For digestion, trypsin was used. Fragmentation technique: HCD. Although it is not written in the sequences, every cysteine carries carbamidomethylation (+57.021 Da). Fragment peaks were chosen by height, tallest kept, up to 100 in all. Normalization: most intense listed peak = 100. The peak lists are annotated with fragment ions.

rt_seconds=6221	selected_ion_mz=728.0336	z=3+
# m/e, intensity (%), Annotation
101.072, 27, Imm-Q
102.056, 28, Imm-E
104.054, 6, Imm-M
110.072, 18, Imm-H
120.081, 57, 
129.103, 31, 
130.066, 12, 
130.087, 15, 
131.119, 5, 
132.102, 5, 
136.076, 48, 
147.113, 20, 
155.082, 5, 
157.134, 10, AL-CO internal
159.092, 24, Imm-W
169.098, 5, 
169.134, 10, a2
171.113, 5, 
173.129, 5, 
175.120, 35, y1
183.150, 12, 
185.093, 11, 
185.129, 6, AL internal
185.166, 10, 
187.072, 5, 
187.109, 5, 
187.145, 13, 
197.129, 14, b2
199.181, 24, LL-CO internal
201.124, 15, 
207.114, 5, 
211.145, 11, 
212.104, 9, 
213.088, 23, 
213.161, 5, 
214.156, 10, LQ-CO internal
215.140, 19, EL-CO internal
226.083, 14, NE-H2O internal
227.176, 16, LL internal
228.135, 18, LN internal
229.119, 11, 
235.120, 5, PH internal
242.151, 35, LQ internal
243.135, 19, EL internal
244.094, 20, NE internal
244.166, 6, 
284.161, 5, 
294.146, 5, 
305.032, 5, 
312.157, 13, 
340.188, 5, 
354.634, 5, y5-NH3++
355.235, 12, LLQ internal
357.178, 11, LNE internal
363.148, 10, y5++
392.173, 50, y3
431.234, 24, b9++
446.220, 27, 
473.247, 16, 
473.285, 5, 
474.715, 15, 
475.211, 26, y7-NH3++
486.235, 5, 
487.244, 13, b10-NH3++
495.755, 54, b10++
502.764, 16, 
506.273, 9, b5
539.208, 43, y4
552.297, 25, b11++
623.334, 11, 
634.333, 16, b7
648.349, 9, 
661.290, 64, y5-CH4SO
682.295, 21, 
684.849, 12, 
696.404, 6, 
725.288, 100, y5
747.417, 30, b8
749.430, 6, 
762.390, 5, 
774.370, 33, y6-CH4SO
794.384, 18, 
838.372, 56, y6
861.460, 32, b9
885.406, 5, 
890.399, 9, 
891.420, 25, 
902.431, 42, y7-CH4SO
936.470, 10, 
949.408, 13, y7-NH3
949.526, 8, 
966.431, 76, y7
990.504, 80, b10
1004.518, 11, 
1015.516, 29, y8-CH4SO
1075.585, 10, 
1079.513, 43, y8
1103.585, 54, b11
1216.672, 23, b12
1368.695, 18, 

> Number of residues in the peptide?
The peptide is 19 residues long.

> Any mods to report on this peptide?
Yep: oxidation on M16.

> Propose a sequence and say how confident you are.
VPHATGALNELLQLWM(ox)GCR (confidence 99%)

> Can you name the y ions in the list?
y1, y3, y4, y5, y6, y7 and y8.

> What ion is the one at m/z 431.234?
The ion b9++ accounts for m/z 431.234: the first 9 residues (VPHATGALN), charge 2+.